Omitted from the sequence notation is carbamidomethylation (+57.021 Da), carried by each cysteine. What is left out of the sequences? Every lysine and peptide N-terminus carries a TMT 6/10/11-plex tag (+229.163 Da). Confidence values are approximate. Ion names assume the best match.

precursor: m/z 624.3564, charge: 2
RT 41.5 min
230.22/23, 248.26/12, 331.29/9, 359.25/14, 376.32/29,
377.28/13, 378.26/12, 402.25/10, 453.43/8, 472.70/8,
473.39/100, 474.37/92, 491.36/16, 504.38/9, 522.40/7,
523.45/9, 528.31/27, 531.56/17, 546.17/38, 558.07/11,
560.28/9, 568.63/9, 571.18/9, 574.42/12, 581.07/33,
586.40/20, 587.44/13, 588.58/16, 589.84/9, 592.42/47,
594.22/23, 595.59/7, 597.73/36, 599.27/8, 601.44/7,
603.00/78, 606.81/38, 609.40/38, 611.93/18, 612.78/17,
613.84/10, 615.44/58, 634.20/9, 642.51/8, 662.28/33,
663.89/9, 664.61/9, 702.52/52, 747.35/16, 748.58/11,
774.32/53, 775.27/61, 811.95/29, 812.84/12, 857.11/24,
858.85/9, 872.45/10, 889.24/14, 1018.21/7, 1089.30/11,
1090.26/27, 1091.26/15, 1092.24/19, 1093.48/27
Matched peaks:
- 376.32: y1
- 473.39: y2
- 586.40: y3
- 774.32: y5
- 359.25: b1
- 662.28: b4
- 775.27: b5
- 872.45: b6
- 331.29: a1
- 615.44: precursor-H2O++
Best match: EDGMLPK
Confidence: 99%
PTMs: only the fixed ones | Formula: C49[13C]8H96N10[15N]2O16S | Intensity explained: 27% | Backbone bonds with an ion: 5 of 6 | Residues the ladder does not order: G3-M4

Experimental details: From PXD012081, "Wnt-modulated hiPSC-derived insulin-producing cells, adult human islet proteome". The biological material was derived from Homo sapiens. Recorded for this sample: run type: fraction series; material: hiPSC-derived pancreatic endocrine cells and adult pancreatic islets (mixed in TMT pool); extract: basic pH reversed-phase peptide fraction. Digestion of the proteins employed trypsin. Recorded with CID fragmentation (instrument: Orbitrap Fusion). Fragments were measured at unit resolution, so match them within 0.5 m/z.